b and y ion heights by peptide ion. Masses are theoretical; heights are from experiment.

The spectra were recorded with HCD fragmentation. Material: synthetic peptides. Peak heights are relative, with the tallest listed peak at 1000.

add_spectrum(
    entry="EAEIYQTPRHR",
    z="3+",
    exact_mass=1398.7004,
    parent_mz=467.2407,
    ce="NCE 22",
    peaks={201.087: (30, "b2"), 330.130: (20, "b3"), 333.693: (50, "y5++"), 397.723: (170, "y6++"), 479.254: (1000, "y7++"), 535.796: (300, "y8++"), 600.318: (210, "y9++"), 635.836: (30, "y10++")}
)

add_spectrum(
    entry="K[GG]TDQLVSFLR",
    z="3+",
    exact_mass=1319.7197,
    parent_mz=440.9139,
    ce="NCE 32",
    peaks={175.119: (110, "y1"), 288.203: (70, "y2"), 294.143: (20, "b4++"), 344.193: (30, "b2"), 435.271: (120, "y3"), 459.220: (40, "b3"), 522.303: (1000, "y4"), 587.278: (310, "b4"), 621.372: (360, "y5"), 700.362: (270, "b5"), 734.456: (50, "y6")}
)

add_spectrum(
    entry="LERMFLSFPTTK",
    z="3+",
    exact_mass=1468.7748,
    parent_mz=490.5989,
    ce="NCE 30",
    peaks={147.113: (140, "y1"), 223.634: (180, "y4++"), 248.160: (150, "y2"), 297.168: (40, "y5++"), 339.176: (60, "b5++"), 349.208: (110, "y3"), 395.718: (20, "b6++"), 399.235: (60, "b3"), 439.234: (30, "b7++"), 446.261: (1000, "y4"), 530.276: (110, "b4"), 593.329: (210, "y5"), 614.331: (70, "y10++"), 662.342: (60, "b11++"), 677.344: (560, "b5"), 678.853: (180, "y11++"), 680.361: (560, "y6"), 790.428: (140, "b6"), 793.445: (80, "y7"), 877.460: (220, "b7"), 1024.528: (30, "b8")}
)

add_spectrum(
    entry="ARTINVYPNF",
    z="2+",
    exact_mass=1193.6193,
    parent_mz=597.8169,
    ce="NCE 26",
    peaks={166.086: (60, "y1"), 280.129: (70, "y2"), 328.198: (30, "b6++"), 377.182: (870, "y3"), 409.730: (40, "b7++"), 442.277: (20, "b4"), 458.256: (20, "b8++"), 540.245: (120, "y4"), 556.320: (40, "b5"), 655.389: (310, "b6"), 818.452: (1000, "b7"), 1029.548: (50, "b9")}
)

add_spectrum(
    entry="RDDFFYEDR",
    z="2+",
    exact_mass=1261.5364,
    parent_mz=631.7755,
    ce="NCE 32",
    peaks={175.119: (1000, "y1"), 272.135: (170, "b2"), 290.146: (620, "y2"), 387.162: (640, "b3"), 419.188: (30, "y3"), 534.231: (90, "b4"), 582.252: (50, "y4"), 681.299: (230, "b5"), 729.320: (90, "y5"), 844.362: (130, "b6"), 876.389: (430, "y6"), 973.405: (330, "b7"), 991.416: (160, "y7"), 1088.432: (420, "b8"), 1106.443: (180, "y8")}
)

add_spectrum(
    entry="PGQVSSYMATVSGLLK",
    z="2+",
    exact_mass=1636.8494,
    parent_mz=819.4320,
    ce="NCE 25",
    peaks={147.113: (286, "y1"), 283.140: (857, "b3"), 382.208: (571, "b4"), 469.241: (143, "b5"), 717.451: (286, "y7"), 788.488: (286, "y8"), 919.528: (428, "y9"), 1082.591: (286, "y10"), 1169.623: (428, "y11"), 1256.656: (1000, "y12"), 1355.724: (428, "y13")}
)

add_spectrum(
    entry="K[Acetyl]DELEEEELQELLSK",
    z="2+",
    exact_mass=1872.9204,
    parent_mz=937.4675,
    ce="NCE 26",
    peaks={147.113: (60, "y1"), 234.145: (450, "y2"), 286.140: (710, "b2"), 347.229: (300, "y3"), 415.182: (1000, "b3"), 460.313: (220, "y4"), 528.266: (430, "b4"), 589.356: (270, "y5"), 657.309: (360, "b5"), 707.815: (40, "b11++"), 717.414: (270, "y6"), 830.498: (310, "y7"), 915.394: (110, "b7"), 959.541: (350, "y8"), 1088.583: (550, "y9"), 1157.521: (110, "b9"), 1217.626: (940, "y10"), 1285.579: (110, "b10"), 1346.669: (940, "y11"), 1459.753: (360, "y12"), 1588.795: (300, "y13")}
)

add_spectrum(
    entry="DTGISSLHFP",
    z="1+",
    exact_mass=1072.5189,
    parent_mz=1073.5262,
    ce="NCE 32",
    peaks={263.139: (100, "y2"), 274.103: (120, "b3"), 387.187: (180, "b4"), 400.198: (320, "y3"), 474.219: (110, "b5"), 561.251: (160, "b6"), 674.336: (110, "b7"), 811.394: (1000, "b8"), 958.463: (490, "b9")}
)